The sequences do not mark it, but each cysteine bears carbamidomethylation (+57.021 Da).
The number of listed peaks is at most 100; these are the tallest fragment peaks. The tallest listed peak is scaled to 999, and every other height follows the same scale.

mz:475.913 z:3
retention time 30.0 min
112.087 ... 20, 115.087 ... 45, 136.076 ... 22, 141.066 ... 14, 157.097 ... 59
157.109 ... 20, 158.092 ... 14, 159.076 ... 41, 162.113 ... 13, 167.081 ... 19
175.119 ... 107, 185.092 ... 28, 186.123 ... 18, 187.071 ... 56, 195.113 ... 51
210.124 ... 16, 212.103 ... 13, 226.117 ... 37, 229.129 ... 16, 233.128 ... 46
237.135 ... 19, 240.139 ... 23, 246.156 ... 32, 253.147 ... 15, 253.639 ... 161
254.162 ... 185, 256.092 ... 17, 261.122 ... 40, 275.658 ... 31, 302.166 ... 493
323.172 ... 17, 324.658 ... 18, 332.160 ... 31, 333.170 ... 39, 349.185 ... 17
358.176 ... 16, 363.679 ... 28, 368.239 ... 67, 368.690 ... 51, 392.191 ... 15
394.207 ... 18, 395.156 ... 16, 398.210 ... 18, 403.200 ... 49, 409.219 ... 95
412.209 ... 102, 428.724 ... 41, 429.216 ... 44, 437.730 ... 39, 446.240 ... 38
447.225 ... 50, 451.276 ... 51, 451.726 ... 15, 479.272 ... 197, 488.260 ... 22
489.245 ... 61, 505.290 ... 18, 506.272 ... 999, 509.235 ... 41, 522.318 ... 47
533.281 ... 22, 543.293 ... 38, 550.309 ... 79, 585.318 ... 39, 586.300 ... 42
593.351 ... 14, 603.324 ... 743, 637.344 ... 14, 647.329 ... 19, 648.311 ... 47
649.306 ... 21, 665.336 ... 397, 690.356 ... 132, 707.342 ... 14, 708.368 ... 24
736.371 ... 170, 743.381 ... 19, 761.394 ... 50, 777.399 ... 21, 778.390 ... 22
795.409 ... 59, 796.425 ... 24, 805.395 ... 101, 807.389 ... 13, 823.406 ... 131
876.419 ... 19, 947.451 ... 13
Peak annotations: immonium R-NH3 at 112.087 | immonium Y at 136.076 | int AS-H2O at 141.066 | int SP-CO at 157.097 | y1-H2O at 157.109 | y1-NH3 at 158.092 | int AS at 159.076 | int SP-H2O at 167.081 | y1 at 175.119 | int SP at 185.092 | int AD at 187.071 | int PP at 195.113 | int PQ at 226.117 | y2-NH3 at 229.129 | int PY-CO at 233.128 | b2-NH3 at 237.135 | b4++ at 240.139 | y2 at 246.156 | y4++ at 253.639 | b2 at 254.162 | int PY at 261.122 | b5++ at 275.658 | y5++ at 302.166 | int PPQ at 323.172 | b6-NH3++ at 324.658 | int PYA at 332.160 | b6++ at 333.170 | int PPY at 358.176 | b7++ at 368.690 | y3-NH3 at 392.191 | int PPQA at 394.207 | b8-H2O++ at 403.200 | y3 at 409.219 | b8++ at 412.209 | int PPYA at 429.216 | a4 at 451.276 | b9-H2O++ at 451.726 | b4 at 479.272 | y4-H2O at 488.260 | y4-NH3 at 489.245 | y4 at 506.272 | int PPQAD at 509.235 | a5 at 522.318 | b5-NH3 at 533.281 | b5 at 550.309 | y5-NH3 at 586.300 | y5 at 603.324 | a6 at 637.344 | b6-H2O at 647.329 | b6-NH3 at 648.311 | b6 at 665.336 | y6 at 690.356 | b7 at 736.371 | y7-H2O at 743.381 | y7 at 761.394 | a8 at 795.409 | b8-H2O at 805.395 | b8 at 823.406 | y8 at 876.419 | y9 at 947.451
Best match: RPPQADASPPYAR
How sure: very strong
Other candidates: none close
PTMs: none
Formula: C62H96N20O19
Calculated mass: 1424.7161 Da
Matched intensity: 89%
Bond coverage: 10 of 12
Source protein: Zinc finger protein 219 (ZNF219, Q9P2Y4)
Position in protein: 677-689
Stretches of unproven order: R1-P2, P3-Q4

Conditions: This one is from Homo sapiens. Peptides were produced with trypsin as the protease. Which fragmentation method? HCD.